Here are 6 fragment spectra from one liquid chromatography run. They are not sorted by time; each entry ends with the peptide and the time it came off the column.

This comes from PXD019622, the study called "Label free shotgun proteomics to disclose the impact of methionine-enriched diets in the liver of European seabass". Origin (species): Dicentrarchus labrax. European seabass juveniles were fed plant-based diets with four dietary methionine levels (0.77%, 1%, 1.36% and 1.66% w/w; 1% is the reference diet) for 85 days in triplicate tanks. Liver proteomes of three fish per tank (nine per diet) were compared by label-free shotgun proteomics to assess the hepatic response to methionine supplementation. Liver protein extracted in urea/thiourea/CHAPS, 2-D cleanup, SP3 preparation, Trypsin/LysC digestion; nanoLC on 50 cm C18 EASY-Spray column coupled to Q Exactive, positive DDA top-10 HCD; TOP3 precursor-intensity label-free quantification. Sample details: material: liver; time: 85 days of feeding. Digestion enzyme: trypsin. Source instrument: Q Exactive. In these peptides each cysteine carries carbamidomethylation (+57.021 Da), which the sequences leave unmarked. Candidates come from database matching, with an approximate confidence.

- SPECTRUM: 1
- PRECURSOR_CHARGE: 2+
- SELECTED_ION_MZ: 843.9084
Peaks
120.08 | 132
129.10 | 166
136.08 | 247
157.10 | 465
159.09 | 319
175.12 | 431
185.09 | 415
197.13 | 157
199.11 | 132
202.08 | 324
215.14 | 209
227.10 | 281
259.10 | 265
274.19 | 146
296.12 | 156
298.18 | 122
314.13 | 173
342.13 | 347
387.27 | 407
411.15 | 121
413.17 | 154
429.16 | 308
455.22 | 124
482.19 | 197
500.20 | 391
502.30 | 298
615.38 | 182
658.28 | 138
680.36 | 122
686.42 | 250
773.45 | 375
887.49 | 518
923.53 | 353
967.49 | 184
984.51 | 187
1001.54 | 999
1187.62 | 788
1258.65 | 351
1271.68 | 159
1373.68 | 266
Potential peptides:
#1 SPEDAWNNSAIDLVR 99%
Ions assigned: 157.10 -> a2; 159.09 -> immonium W; 175.12 -> y1; 185.09 -> b2; 199.11 -> internal PE-CO; 202.08 -> internal NS; 227.10 -> internal PE; 274.19 -> y2; 296.12 -> b3-H2O; 314.13 -> b3; 342.13 -> internal PED; 387.27 -> y3; 411.15 -> b4-H2O; 413.17 -> internal PEDA; 429.16 -> b4; 482.19 -> b5-H2O; 500.20 -> b5; 502.30 -> y4; 615.38 -> y5; 686.42 -> y6; 773.45 -> y7; 887.49 -> y8; 984.51 -> y9-NH3; 1001.54 -> y9; 1187.62 -> y10; 1258.65 -> y11; 1373.68 -> y12
RT: 104.4 min

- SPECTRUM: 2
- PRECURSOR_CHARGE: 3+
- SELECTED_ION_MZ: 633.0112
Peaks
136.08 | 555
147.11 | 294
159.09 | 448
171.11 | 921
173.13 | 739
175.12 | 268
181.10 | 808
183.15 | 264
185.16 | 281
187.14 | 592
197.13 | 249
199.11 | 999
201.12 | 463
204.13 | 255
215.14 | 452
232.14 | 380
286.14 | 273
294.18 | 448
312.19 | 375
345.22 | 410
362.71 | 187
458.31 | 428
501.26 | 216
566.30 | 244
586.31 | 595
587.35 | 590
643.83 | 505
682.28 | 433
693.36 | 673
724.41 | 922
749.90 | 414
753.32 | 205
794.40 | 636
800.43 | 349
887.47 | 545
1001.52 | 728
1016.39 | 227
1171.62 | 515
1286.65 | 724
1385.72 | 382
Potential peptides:
#1 VTPTIVDGLNYHEILGR 99%
Ions assigned: 136.08 -> immonium Y; 171.11 -> internal GL; 173.13 -> a2; 175.12 -> y1; 181.10 -> internal TP-H2O; 187.14 -> internal TI-CO; 197.13 -> internal TI-H2O; 199.11 -> internal TP; 201.12 -> b2; 215.14 -> internal TI; 232.14 -> y2; 286.14 -> internal DGL; 294.18 -> y5++; 312.19 -> internal PTI; 345.22 -> y3; 362.71 -> y6++; 458.31 -> y4; 501.26 -> y8++; 566.30 -> y15+++; 586.31 -> y10++; 587.35 -> y5; 643.83 -> y11++; 693.36 -> y12++; 724.41 -> y6; 749.90 -> y13++; 800.43 -> y14++; 887.47 -> y7; 1001.52 -> y8; 1171.62 -> y10; 1286.65 -> y11; 1385.72 -> y12
RT: 107.6 min

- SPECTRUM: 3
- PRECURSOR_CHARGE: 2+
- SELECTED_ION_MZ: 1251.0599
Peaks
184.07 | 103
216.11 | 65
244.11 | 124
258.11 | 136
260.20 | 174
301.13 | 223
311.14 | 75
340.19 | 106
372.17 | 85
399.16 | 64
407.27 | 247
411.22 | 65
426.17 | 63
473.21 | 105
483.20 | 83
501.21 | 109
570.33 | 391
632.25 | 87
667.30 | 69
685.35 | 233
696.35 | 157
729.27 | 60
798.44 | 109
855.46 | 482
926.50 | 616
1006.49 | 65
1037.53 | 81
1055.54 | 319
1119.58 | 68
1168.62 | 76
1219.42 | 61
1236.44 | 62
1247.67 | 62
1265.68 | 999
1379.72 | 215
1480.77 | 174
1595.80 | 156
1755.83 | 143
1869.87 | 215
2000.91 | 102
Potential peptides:
#1 GWGAEMNCDTNPLEAGLDYFIK 99%
Ions assigned: 216.11 -> a2; 244.11 -> b2; 258.11 -> internal GAE; 260.20 -> y2; 301.13 -> b3; 311.14 -> internal YF; 340.19 -> internal PLE; 372.17 -> b4; 407.27 -> y3; 411.22 -> internal PLEA; 426.17 -> internal DYF; 473.21 -> a5; 483.20 -> b5-H2O; 501.21 -> b5; 570.33 -> y4; 632.25 -> b6; 685.35 -> y5; 729.27 -> b7-NH3; 798.44 -> y6; 855.46 -> y7; 926.50 -> y8; 1037.53 -> y9-H2O; 1055.54 -> y9; 1168.62 -> y10; 1219.42 -> b11-NH3; 1236.44 -> b11; 1247.67 -> y11-H2O; 1265.68 -> y11; 1379.72 -> y12; 1480.77 -> y13; 1595.80 -> y14; 1755.83 -> y15; 1869.87 -> y16; 2000.91 -> y17
RT: 146.6 min

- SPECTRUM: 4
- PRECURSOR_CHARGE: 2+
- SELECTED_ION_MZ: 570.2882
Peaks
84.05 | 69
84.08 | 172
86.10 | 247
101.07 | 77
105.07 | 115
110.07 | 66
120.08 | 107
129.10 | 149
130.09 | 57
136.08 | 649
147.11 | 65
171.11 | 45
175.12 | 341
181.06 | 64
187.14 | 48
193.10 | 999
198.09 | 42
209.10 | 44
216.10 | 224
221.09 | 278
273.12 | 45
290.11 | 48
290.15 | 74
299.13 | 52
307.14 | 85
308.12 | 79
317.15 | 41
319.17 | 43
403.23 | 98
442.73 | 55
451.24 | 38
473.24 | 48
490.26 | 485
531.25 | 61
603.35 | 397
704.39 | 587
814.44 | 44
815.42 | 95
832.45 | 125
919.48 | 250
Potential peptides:
#1 GYSQTLSLDR 99%
Ions assigned: 84.05 -> immonium Q-NH3; 86.10 -> immonium L/I; 101.07 -> immonium Q; 136.08 -> immonium Y; 175.12 -> y1; 193.10 -> a2; 198.09 -> internal SQ-H2O; 216.10 -> internal SQ; 221.09 -> b2; 273.12 -> y2-NH3; 290.11 -> b3-H2O; 290.15 -> y2; 299.13 -> internal SQT-H2O; 308.12 -> b3; 317.15 -> internal SQT; 403.23 -> y3; 451.24 -> y8-H2O++; 473.24 -> y4-NH3; 490.26 -> y4; 603.35 -> y5; 704.39 -> y6; 814.44 -> y7-H2O; 815.42 -> y7-NH3; 832.45 -> y7; 919.48 -> y8
RT: 49.9 min

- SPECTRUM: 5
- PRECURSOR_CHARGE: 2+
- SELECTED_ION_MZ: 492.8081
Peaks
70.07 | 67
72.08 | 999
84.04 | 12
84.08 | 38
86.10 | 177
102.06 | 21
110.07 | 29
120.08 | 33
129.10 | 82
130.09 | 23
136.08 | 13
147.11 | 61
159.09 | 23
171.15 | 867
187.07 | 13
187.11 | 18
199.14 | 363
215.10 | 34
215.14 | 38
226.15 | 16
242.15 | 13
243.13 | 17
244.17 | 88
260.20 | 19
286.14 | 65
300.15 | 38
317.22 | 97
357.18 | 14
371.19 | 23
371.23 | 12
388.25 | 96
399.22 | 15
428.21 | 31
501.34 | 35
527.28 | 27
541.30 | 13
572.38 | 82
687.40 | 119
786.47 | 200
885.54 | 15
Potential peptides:
#1 VVVDALAGLK 99%
Ions assigned: 72.08 -> immonium V; 84.08 -> immonium K-NH3; 86.10 -> immonium L/I; 129.10 -> y1-H2O; 130.09 -> y1-NH3; 147.11 -> y1; 171.15 -> a2; 187.07 -> internal DA; 187.11 -> internal VD-CO; 199.14 -> b2; 215.10 -> internal VD; 242.15 -> internal LAG; 260.20 -> y2; 286.14 -> internal VDA; 300.15 -> internal DAL; 317.22 -> y3; 371.19 -> internal DALA; 371.23 -> y4-NH3; 388.25 -> y4; 399.22 -> internal VDAL; 501.34 -> y5; 572.38 -> y6; 687.40 -> y7; 786.47 -> y8; 885.54 -> y9
RT: 78.9 min

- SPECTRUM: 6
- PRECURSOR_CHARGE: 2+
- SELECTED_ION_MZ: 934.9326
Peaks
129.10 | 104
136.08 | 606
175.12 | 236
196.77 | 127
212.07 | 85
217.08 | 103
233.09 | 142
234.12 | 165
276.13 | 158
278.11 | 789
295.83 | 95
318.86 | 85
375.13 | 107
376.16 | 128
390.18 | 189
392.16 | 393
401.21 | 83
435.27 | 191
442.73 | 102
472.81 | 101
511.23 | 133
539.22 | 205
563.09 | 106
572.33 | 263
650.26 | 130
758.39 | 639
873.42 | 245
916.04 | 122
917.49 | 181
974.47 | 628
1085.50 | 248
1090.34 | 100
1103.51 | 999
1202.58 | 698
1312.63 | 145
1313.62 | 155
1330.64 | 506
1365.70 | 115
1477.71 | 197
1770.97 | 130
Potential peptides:
#1 YNNFQVETDGEHFLR 99%
Ions assigned: 136.08 -> immonium Y; 175.12 -> y1; 217.08 -> internal TD; 276.13 -> internal FQ; 278.11 -> b2; 375.13 -> b3-NH3; 376.16 -> internal NNF; 390.18 -> internal NFQ; 392.16 -> b3; 435.27 -> y3; 511.23 -> a4; 539.22 -> b4; 572.33 -> y4; 650.26 -> b5-NH3; 758.39 -> y6; 873.42 -> y7; 974.47 -> y8; 1085.50 -> y9-H2O; 1103.51 -> y9; 1202.58 -> y10; 1312.63 -> y11-H2O; 1313.62 -> y11-H2O M+1; 1330.64 -> y11; 1477.71 -> y12
RT: 76.6 min